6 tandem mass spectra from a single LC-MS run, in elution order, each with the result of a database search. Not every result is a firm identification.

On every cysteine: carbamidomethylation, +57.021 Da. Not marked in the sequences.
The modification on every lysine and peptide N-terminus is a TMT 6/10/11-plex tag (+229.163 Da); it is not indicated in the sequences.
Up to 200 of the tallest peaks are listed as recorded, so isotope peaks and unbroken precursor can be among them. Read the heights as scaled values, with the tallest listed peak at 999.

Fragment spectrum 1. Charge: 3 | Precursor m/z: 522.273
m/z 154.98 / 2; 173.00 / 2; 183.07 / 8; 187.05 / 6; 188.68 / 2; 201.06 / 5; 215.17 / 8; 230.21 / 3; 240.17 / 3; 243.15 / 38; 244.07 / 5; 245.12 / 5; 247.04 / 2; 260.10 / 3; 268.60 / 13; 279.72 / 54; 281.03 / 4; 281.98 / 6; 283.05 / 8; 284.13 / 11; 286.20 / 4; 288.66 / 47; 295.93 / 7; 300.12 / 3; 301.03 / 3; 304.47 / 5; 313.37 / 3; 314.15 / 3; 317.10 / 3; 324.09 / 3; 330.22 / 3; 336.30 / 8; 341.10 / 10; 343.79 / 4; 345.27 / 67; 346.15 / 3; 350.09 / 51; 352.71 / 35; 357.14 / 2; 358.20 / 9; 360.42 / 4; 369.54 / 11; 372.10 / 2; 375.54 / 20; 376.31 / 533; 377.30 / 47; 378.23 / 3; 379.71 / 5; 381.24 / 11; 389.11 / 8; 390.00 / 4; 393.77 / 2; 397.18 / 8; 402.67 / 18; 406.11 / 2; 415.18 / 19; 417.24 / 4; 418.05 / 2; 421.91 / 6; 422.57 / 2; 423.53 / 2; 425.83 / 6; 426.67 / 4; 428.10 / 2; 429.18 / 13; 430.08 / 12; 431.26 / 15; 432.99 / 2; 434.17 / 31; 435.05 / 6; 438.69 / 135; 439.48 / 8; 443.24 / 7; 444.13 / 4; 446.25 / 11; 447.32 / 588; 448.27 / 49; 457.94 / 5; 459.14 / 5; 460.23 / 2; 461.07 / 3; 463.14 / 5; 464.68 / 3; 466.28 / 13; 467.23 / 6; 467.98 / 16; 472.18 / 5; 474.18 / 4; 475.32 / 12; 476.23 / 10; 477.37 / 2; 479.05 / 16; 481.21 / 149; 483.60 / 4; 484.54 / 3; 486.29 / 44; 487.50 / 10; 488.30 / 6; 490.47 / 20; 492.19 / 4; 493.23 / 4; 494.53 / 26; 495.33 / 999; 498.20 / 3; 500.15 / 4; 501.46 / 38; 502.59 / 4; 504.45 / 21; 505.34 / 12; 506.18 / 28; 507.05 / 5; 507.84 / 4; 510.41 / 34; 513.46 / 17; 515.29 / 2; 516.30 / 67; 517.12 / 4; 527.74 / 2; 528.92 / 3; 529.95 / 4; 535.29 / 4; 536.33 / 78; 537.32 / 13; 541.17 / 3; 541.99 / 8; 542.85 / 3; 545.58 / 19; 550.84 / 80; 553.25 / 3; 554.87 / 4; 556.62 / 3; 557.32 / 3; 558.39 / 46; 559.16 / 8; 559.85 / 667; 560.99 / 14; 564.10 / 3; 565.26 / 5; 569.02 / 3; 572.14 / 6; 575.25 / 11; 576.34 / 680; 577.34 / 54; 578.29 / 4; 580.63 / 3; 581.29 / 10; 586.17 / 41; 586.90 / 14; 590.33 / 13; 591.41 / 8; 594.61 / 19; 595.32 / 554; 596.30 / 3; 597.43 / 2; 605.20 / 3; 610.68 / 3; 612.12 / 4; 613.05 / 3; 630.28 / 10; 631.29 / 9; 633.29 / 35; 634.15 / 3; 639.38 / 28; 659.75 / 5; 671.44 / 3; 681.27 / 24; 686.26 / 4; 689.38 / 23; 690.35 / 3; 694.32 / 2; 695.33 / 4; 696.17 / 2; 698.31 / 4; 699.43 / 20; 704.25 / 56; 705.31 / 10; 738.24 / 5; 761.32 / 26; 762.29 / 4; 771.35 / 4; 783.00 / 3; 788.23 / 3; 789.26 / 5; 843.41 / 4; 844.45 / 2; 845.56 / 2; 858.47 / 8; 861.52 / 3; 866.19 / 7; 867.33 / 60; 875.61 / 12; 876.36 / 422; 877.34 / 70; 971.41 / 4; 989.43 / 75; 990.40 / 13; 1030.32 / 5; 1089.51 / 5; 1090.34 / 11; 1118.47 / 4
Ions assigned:
  376.31 y1
  447.32 y2
  576.34 y3
  288.66 y3²⁺
  689.38 y4
  345.27 y4²⁺
  633.29 b3
  704.25 b4
  761.32 b5
  876.36 b6
  438.69 b6²⁺
  989.43 b7
  495.33 b7²⁺
  559.85 b8²⁺
  595.32 b9²⁺
  558.39 y3-H2O
  550.84 b8-H2O²⁺
  377.30 y1 iso1
  448.27 y2 iso1
  577.34 y3 iso1
  634.15 b3 iso1
  690.35 y4 iso1
  705.31 b4 iso1
  762.29 b5 iso1
  877.34 b6 iso1
  990.40 b7 iso1
Match: CNEAGDIEAK
Probability correct: 0.99
Formula: C59[13C]8H111N15[15N]2O23S | Explained intensity: 74% | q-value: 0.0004 | Organism: Homo sapiens

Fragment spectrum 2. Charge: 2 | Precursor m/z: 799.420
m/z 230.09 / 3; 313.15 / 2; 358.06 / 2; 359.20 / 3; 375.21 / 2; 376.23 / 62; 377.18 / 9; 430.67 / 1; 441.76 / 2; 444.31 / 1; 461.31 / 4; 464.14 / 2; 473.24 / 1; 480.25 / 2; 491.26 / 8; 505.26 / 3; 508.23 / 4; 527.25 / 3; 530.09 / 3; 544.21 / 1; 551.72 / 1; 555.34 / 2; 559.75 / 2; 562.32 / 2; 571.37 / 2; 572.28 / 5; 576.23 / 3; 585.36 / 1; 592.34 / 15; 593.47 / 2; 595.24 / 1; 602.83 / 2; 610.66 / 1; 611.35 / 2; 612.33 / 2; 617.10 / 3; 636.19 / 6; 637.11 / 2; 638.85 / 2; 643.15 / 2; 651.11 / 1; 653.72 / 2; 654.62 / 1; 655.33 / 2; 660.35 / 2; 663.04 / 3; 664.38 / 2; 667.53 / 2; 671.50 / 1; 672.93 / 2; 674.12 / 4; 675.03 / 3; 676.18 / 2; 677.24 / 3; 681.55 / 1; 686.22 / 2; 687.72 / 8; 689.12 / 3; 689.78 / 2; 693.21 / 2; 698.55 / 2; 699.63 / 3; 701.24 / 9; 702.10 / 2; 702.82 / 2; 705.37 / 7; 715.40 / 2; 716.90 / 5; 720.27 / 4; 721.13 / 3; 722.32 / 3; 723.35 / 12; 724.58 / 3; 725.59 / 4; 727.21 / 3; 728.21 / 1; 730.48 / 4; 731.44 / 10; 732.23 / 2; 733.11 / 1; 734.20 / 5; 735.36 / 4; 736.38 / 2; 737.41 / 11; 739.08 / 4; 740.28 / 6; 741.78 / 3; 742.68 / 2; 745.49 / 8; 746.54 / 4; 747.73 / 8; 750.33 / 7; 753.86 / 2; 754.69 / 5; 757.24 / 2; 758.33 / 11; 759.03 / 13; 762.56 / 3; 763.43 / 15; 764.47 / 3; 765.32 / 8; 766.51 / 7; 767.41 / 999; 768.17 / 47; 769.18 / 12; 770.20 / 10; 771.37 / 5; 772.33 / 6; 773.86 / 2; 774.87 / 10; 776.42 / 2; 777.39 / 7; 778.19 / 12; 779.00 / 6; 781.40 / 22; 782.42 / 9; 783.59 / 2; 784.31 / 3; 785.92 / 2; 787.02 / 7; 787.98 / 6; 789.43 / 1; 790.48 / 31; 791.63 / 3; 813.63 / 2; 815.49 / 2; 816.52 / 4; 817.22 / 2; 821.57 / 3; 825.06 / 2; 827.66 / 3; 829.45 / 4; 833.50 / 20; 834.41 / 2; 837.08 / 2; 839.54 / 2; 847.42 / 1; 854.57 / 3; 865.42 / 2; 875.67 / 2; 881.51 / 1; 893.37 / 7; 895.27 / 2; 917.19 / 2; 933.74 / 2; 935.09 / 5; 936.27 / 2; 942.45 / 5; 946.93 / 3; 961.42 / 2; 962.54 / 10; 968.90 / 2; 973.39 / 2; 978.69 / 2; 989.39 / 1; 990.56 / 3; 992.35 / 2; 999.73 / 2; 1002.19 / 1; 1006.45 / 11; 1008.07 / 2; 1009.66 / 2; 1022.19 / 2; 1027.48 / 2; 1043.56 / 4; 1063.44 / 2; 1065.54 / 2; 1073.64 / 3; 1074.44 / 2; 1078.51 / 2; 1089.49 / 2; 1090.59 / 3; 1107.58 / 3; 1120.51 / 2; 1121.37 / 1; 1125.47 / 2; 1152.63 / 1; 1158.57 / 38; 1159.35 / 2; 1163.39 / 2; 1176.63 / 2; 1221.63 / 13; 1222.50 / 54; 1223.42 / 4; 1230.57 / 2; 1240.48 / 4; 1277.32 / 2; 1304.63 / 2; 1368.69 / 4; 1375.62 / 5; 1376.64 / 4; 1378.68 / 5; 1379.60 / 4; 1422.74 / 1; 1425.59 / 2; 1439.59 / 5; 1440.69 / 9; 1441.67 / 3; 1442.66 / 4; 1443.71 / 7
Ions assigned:
  376.23 y1
  833.50 y5
  1222.50 b8
  790.48 parent-H2O²⁺
  834.41 y5 iso1
  1223.42 b8 iso1
Match: M(ox)MQEQITDK
Probability correct: 0.85
Other contenders: MM(ox)QEQITDK [0.05]
The peaks do not settle the modification site.
Formula: C61[13C]8H118N14[15N]2O22S2 | Explained intensity: 9% | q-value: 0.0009 | Organism: Homo sapiens

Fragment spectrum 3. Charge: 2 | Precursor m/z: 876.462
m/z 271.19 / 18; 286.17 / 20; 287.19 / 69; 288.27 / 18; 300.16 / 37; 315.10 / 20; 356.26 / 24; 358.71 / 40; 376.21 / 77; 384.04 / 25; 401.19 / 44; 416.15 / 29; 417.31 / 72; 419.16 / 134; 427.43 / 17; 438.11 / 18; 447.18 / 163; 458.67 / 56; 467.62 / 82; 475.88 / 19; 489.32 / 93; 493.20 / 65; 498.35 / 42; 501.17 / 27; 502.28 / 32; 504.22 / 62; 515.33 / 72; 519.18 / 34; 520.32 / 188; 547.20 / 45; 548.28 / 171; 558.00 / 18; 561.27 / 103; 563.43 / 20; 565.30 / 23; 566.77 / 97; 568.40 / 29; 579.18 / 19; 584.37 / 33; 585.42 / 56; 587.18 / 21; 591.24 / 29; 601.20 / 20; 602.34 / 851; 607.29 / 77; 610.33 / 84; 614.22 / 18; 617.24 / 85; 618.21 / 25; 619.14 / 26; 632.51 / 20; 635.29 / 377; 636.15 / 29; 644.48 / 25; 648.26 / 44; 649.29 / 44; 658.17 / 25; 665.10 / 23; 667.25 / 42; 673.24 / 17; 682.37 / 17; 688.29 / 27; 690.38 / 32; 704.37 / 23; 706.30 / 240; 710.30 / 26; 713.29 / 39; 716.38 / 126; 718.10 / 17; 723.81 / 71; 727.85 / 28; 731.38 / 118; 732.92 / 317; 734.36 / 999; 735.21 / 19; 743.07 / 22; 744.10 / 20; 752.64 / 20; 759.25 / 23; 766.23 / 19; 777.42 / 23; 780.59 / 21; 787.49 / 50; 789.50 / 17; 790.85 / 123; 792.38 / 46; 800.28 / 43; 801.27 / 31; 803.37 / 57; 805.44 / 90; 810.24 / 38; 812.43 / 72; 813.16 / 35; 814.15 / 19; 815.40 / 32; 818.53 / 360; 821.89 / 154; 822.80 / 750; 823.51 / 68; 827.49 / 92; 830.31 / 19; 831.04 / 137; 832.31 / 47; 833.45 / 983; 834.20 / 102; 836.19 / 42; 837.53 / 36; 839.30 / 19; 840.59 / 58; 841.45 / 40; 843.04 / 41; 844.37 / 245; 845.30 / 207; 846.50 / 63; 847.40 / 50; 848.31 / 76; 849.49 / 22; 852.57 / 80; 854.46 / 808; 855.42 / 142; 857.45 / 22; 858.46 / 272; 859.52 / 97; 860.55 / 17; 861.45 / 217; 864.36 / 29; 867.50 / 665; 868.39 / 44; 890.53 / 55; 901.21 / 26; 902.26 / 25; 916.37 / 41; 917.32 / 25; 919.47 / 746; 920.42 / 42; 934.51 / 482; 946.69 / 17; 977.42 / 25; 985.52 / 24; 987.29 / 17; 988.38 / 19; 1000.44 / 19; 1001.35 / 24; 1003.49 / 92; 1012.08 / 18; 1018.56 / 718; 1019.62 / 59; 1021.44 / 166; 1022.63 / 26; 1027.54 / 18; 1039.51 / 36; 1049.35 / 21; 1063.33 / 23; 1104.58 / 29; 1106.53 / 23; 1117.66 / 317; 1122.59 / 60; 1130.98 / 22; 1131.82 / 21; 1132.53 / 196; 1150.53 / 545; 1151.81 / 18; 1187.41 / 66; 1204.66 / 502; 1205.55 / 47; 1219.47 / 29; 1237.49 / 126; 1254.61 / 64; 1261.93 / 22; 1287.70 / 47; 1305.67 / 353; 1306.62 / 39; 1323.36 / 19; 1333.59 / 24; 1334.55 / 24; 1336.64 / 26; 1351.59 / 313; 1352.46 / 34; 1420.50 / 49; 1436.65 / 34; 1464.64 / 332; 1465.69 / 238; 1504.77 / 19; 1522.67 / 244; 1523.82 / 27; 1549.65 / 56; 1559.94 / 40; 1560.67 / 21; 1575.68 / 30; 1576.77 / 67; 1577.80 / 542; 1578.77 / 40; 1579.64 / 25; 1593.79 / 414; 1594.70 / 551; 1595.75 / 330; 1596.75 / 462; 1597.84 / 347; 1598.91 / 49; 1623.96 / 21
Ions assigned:
  401.19 y3
  515.33 y4
  602.34 y5
  731.38 y6
  818.53 y7
  919.47 y8
  1018.56 y9
  1117.66 y10
  1204.66 y11
  1305.67 y12
  1465.69 y13
  287.19 b1
  447.18 b2
  548.28 b3
  635.29 b4
  734.36 b5
  833.45 b6
  934.51 b7
  1021.44 b8
  1150.53 b9
  1237.49 b10
  1351.59 b11
  1464.64 b12
  1577.80 b13
  584.37 y5-H2O
  1287.70 y12-H2O
  617.24 b4-H2O
  716.38 b5-H2O
  815.40 b6-H2O
  1003.49 b8-H2O
  1132.53 b9-H2O
  1333.59 b11-H2O
  419.16 a2
  520.32 a3
  607.29 a4
  706.30 a5
  805.44 a6
  867.50 parent-H2O²⁺
  618.21 b4-H2O iso1
  636.15 b4 iso1
  735.21 b5 iso1
  920.42 y8 iso1
  1019.62 y9 iso1
  1022.63 b8 iso1
  1205.55 y11 iso1
  1306.62 y12 iso1
  1352.46 b11 iso1
  1578.77 b13 iso1
Match: GCTSVVTSESNIIR
Probability correct: 0.99
Formula: C69[13C]4H127N20[15N]O26S | Explained intensity: 53% | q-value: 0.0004 | Organism: Homo sapiens

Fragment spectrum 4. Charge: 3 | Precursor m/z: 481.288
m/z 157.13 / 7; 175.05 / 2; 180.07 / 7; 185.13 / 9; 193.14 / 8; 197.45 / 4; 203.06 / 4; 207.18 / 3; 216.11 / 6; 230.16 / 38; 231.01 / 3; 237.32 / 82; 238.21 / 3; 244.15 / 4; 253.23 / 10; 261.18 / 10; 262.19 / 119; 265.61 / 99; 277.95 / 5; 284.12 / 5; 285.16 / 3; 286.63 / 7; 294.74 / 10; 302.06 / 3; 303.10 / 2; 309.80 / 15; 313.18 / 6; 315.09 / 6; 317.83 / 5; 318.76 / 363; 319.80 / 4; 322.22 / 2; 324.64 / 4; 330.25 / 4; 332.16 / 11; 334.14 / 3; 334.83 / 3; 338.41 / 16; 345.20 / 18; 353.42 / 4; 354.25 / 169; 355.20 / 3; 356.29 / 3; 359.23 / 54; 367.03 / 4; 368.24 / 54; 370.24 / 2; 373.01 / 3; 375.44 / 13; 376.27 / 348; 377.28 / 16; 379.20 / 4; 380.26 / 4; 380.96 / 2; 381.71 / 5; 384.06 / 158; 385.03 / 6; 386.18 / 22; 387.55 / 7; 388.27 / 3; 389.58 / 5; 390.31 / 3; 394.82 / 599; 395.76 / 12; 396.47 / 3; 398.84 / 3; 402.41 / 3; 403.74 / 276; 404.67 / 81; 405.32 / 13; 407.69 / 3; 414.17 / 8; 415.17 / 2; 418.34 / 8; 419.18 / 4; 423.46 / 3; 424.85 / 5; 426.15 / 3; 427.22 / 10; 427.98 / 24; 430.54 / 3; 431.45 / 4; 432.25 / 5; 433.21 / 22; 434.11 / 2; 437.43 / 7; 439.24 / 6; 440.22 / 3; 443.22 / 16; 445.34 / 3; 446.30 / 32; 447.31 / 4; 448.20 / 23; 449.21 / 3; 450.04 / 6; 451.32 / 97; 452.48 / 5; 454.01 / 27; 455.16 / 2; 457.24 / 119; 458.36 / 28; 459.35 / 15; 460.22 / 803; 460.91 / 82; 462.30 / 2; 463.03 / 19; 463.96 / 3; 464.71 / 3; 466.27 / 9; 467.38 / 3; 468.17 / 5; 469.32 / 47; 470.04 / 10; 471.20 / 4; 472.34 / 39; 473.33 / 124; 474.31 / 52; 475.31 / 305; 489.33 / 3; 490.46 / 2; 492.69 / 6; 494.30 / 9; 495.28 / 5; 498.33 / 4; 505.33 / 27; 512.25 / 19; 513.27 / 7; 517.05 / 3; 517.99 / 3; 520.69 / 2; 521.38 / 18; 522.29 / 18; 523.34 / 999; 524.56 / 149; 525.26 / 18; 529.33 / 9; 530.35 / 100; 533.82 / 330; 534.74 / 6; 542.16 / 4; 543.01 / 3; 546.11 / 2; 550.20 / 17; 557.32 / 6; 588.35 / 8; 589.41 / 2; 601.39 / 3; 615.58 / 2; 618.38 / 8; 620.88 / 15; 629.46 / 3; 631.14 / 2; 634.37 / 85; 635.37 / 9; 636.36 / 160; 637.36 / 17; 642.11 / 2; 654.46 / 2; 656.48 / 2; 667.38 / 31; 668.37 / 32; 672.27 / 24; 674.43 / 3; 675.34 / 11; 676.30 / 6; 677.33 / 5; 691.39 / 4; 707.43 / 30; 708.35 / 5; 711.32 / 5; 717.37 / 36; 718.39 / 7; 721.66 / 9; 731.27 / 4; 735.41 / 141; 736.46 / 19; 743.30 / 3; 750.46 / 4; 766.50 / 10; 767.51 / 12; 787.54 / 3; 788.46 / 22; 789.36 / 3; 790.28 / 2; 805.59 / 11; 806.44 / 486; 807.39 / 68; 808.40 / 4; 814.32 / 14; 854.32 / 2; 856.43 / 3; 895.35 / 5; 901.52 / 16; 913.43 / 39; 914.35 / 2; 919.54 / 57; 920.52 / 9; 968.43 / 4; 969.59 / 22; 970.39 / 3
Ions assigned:
  376.27 y1
  523.34 y2
  262.19 y2²⁺
  636.36 y3
  318.76 y3²⁺
  707.43 y4
  354.25 y4²⁺
  634.37 b4
  735.41 b5
  368.24 b5²⁺
  806.44 b6
  403.74 b6²⁺
  919.54 b7
  460.22 b7²⁺
  533.82 b8²⁺
  505.33 y2-H2O
  717.37 b5-H2O
  788.46 b6-H2O
  394.82 b6-H2O²⁺
  451.32 b7-H2O²⁺
  475.31 parent-H2O³⁺
  377.28 y1 iso1
  635.37 b4 iso1
  637.36 y3 iso1
  708.35 y4 iso1
  718.39 b5-H2O iso1
  736.46 b5 iso1
  789.36 b6-H2O iso1
  807.39 b6 iso1
  920.52 b7 iso1
Match: GYALTAIM(ox)K
Probability correct: 0.90
Other contenders: GYALTALM(ox)K [0.05]
The sequence fits with Ile and with Leu.
Formula: C60[13C]8H114N12[15N]2O17S | Explained intensity: 70% | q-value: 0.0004

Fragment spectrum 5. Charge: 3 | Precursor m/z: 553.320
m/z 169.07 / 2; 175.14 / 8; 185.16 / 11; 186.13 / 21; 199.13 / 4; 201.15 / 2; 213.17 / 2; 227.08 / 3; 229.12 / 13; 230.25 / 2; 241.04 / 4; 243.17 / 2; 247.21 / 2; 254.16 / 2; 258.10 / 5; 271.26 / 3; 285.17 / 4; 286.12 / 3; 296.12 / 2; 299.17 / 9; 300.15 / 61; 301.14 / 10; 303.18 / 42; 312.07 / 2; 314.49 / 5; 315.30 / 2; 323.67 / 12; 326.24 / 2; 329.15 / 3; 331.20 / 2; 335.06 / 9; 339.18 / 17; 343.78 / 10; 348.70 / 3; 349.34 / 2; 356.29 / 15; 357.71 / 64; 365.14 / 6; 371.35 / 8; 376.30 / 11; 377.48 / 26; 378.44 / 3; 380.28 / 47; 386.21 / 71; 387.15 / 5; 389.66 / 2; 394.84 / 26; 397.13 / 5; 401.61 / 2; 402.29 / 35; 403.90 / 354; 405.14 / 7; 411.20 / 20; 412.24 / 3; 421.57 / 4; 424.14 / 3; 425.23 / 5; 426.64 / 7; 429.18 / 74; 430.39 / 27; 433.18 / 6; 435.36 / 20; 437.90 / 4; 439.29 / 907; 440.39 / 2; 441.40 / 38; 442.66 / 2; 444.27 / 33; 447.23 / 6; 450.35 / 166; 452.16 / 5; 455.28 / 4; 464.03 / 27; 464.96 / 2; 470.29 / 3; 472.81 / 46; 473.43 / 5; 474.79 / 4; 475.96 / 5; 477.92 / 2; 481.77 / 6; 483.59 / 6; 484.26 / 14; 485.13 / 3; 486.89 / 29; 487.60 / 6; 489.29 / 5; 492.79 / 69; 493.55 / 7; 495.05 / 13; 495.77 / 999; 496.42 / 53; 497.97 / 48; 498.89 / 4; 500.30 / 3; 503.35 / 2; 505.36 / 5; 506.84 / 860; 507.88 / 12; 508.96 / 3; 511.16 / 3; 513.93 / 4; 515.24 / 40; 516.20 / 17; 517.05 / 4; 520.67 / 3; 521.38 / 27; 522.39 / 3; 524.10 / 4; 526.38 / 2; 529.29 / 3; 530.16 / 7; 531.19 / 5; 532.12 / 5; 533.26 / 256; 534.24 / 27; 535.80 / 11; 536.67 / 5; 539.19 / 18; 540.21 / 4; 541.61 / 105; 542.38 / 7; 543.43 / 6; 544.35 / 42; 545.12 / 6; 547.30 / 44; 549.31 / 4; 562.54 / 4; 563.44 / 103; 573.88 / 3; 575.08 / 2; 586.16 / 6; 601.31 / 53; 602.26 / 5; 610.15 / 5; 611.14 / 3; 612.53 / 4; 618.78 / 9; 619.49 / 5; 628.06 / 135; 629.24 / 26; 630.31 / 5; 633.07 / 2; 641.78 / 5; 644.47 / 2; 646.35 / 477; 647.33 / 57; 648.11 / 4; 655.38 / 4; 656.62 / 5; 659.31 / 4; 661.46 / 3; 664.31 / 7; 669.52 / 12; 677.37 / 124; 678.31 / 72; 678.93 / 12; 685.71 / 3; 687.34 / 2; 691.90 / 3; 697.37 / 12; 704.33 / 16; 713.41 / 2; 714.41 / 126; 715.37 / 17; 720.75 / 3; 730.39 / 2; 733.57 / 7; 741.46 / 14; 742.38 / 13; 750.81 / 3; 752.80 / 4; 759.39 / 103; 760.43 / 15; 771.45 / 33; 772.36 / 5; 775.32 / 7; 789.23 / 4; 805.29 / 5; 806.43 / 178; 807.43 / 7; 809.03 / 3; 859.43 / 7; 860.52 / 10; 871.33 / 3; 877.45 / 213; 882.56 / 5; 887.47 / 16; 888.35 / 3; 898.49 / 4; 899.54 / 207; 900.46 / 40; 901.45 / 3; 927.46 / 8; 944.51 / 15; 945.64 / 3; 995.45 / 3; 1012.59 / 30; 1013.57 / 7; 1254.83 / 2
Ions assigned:
  303.18 y2
  533.26 y4
  646.35 y5
  759.39 y6
  380.28 y6²⁺
  444.27 y7²⁺
  472.81 y8²⁺
  544.35 b3
  601.31 b4
  714.41 b5
  771.45 b6
  899.54 b7
  450.35 b7²⁺
  1012.59 b8
  506.84 b8²⁺
  563.44 b9²⁺
  628.06 b10²⁺
  515.24 y4-H2O
  435.36 y7-H2O²⁺
  441.40 b7-H2O²⁺
  497.97 b8-H2O²⁺
  402.29 a2
  516.20 y4-H2O iso1
  534.24 y4 iso1
  602.26 b4 iso1
  647.33 y5 iso1
  715.37 b5 iso1
  760.43 y6 iso1
  772.36 b6 iso1
  900.46 b7 iso1
  1013.57 b8 iso1
Match: SINGLGQILETQR
Probability correct: 0.99
Formula: C68[13C]4H125N20[15N]O23 | Explained intensity: 42% | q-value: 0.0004

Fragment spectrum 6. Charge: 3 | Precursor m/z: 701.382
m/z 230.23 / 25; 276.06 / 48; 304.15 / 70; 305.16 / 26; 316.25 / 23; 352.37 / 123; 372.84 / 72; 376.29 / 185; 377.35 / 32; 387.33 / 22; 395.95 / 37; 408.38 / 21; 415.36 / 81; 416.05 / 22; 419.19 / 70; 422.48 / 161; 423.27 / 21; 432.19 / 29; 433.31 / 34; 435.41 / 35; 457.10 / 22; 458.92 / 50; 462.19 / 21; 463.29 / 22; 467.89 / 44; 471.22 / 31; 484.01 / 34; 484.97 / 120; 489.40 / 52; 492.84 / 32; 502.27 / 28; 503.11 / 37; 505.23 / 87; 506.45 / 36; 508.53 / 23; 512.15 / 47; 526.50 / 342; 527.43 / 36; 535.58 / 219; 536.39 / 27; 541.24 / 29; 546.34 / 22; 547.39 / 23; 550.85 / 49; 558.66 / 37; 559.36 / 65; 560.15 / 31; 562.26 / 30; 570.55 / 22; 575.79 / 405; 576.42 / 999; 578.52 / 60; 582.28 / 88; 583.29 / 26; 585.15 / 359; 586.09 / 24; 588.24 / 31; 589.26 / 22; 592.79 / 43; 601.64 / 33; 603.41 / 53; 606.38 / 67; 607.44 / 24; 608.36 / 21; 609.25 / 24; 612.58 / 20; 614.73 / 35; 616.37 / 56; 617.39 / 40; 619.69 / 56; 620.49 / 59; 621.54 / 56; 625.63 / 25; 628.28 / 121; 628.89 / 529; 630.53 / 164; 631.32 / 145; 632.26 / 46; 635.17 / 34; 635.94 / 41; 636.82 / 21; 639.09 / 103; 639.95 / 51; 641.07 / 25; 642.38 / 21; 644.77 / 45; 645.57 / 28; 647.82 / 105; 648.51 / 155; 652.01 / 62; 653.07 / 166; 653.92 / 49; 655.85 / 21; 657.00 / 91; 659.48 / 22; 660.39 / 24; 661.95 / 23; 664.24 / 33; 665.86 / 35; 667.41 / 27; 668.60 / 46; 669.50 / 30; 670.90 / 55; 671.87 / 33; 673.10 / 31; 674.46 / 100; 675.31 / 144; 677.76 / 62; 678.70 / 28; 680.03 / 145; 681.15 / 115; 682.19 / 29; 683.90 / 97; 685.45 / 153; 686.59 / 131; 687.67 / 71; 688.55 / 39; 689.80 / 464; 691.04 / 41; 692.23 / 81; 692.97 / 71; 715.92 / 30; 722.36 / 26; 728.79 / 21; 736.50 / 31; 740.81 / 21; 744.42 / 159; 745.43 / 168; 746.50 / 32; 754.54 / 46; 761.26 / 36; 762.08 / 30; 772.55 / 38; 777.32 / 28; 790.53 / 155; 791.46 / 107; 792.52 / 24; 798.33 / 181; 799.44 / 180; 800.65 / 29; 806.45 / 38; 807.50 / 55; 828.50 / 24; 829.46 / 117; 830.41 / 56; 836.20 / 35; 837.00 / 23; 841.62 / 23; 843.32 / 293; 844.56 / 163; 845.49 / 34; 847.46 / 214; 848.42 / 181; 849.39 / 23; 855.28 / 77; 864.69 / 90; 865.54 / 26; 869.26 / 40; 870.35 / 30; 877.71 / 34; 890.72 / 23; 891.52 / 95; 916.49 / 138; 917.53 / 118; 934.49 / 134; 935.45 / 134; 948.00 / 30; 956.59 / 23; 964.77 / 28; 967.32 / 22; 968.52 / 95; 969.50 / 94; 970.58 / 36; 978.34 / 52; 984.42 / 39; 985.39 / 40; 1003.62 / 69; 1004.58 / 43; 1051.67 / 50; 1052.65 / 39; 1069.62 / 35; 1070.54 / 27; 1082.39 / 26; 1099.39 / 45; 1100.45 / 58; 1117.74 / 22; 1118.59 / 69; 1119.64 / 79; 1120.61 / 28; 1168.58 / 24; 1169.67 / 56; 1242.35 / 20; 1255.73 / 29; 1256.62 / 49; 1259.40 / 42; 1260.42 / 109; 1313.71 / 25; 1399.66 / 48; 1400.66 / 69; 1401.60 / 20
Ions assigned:
  376.29 y1
  505.23 y2
  606.38 y3
  352.37 y4²⁺
  790.53 y5
  847.46 y6
  934.49 y7
  722.36 b4
  968.52 b6
  484.97 b6²⁺
  1069.62 b7
  535.58 b7²⁺
  1168.58 b8
  585.15 b8²⁺
  1255.73 b9
  628.28 b9²⁺
  657.00 b10²⁺
  1399.66 b11
  685.45 y4-H2O
  829.46 y6-H2O
  526.50 b7-H2O²⁺
  575.79 b8-H2O²⁺
  377.35 y1 iso1
  607.44 y3 iso1
  830.41 y6-H2O iso1
  1070.54 b7 iso1
Match: TLMM(ox)FVTVSGSPTEK
Probability correct: 0.65
Other contenders: TLM(ox)MFVTVSGSPTEK [0.35]
The peaks do not settle the modification site.
Organism: Homo sapiens

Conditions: The analysed material came from Homo sapiens. Recorded for this sample: run type: fraction series; strain: Jurkat; material: cells; health: T-cell acute lymphoblastic leukemia cell line; time: 4 hours; tmt channels: vehicle (DMSO) x3, ALV1 1 µM, ALV2 1 µM; fraction: 2. Protein digestion was performed with trypsin. The measurements used Orbitrap Fusion Lumos as the mass spectrometer and CID for fragmentation. Fragment tolerance: 0.5 m/z.